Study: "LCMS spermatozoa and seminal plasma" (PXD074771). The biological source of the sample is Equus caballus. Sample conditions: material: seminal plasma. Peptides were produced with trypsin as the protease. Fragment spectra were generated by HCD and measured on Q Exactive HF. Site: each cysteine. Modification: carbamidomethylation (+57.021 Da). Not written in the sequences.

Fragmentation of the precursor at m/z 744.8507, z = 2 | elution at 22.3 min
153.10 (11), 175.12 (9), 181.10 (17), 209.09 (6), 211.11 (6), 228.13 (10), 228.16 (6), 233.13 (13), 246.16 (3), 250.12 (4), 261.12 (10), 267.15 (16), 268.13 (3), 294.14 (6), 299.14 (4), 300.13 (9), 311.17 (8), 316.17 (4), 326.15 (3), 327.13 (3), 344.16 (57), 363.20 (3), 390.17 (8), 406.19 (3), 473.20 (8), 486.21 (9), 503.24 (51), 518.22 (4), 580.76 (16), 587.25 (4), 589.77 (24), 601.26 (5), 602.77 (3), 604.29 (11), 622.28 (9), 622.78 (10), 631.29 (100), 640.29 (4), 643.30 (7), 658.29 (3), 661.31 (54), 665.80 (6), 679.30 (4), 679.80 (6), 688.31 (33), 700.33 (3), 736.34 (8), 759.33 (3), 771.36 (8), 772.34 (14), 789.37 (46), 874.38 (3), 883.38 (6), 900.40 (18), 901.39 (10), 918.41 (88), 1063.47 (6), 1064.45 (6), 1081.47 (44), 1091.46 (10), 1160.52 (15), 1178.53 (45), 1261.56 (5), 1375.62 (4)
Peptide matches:
1. INT[-18.0106]PYEQGTPCAR | 90%
Elemental formula: C63H97N19O21S | Theoretical neutral mass: 1487.6827 Da | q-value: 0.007 | Order not fixed by the main ion series: none
Assignments: 631.29 y11^2, 918.41 y8, 344.16 internal T[-18.0106]PY, 661.31 y6, 503.24 y4, 789.37 y7, 1178.53 y10, 1081.47 y9, 688.31 y12^2, 589.77 y10^2, 900.40 y8-H2O, 181.10 internal T[-18.0106]P, 580.76 y10-H2O^2, 1160.52 y10-H2O, 772.34 y7-NH3, 233.13 internal PY-CO, 604.29 y5, 153.10 internal T[-18.0106]P-CO, 228.13 b2, 901.39 y8-NH3, 622.78 y11-NH3^2, 261.12 internal PY, 486.21 y4-NH3, 175.12 y1, 622.28 y11-H2O^2, 736.34 p-NH3^2, 771.36 y7-H2O, 390.17 internal PYE, 311.17 b3, 473.20 internal T[-18.0106]PYE, 643.30 y6-H2O, 294.14 b3-NH3, 1063.47 y9-H2O, 1064.45 y9-NH3, 679.80 y12-NH3^2, 211.11 b2-NH3, 1261.56 y11, 679.30 y12-H2O^2, 1375.62 y12, 518.22 internal PYEQ, 246.16 y2, 700.33 b6, 326.15 internal T[-18.0106]PY-H2O, 406.19 y3